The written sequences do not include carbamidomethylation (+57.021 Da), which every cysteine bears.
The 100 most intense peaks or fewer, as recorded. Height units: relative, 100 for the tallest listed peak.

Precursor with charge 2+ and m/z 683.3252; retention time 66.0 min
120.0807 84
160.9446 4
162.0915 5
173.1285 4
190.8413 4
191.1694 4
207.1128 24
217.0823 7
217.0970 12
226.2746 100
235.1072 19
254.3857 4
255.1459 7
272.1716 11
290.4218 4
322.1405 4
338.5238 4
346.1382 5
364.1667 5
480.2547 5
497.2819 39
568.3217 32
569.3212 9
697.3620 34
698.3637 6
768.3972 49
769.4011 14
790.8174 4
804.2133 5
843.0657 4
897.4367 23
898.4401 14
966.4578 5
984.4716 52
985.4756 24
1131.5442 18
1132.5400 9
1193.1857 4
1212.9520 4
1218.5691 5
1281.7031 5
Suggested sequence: FSFSEAEAPQPR - near certain
Molecular formula: C61H88N16O20 | Bonds covered: 9 of 11 | From protein: UDP-3-O-acyl-N-acetylglucosamine deacetylase (CHLRE_16g653350v5, A0A2K3CSZ9) | Location: 229-240 | Organism: Chlamydomonas reinhardtii | Residues whose order the peaks leave open: P9-Q10, P11-R12
Fragment annotation: y2 (272.1716), y4 (497.2819), y5 (568.3217), y6 (697.3620), y7 (768.3972), y8 (897.4367), y9 (984.4716), y10 (1131.5442), y11 (1218.5691), b2 (235.1072), y2-NH3 (255.1459), y4-NH3 (480.2547), y9-H2O (966.4578), b2-H2O (217.0970), b3-H2O (364.1667), a2 (207.1128), int SE (217.0823), int SFS (322.1405), immonium F (120.0807), y5 M+1 (569.3212), y6 M+1 (698.3637), y7 M+1 (769.4011), y8 M+1 (898.4401), y9 M+1 (985.4756), y10 M+1 (1132.5400)

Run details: Species in the dataset: Synechocystis sp. PCC 6803 and Chlamydomonas reinhardtii. The sample: extract: co-immunoprecipitation eluate, in-gel trypsin digest. Proteins were digested with trypsin. MS/MS fragmentation: HCD.